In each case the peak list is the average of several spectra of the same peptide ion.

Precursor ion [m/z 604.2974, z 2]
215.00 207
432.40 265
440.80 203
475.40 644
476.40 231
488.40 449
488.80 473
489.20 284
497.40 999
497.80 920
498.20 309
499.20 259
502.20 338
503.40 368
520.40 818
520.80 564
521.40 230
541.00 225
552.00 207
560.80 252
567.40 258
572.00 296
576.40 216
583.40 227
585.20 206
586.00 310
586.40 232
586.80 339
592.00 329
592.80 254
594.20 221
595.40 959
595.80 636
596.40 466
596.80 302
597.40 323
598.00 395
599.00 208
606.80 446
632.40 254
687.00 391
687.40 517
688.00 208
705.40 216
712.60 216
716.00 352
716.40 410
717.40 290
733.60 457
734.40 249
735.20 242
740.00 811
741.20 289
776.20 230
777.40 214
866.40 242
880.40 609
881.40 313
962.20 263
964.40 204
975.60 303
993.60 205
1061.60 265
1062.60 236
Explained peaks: y4 (432.40) | y5 (503.40) | y6 (632.40) | y7 (733.60) | y8 (880.40) | y8++ (440.80) | y9 (993.60) | y9++ (497.40) | b2 (215.00) | b4 (475.40) | b5 (576.40) | b6 (705.40) | b10 (1061.60) | parent-H2O++ (595.40) | b4 iso1 (476.40) | y7 iso1 (734.40) | y8 iso1 (881.40)
Assignment: DVIM[Oxidation]TEAGEVK
Est. probability: 99%
Could also be: none
Modifications: oxidation on M4
Elemental formula: C50H86N12O20S

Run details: This sample is of Danio rerio origin. Fragmentation was done with CID. The fragment scans are low resolution (about ±0.5 m/z).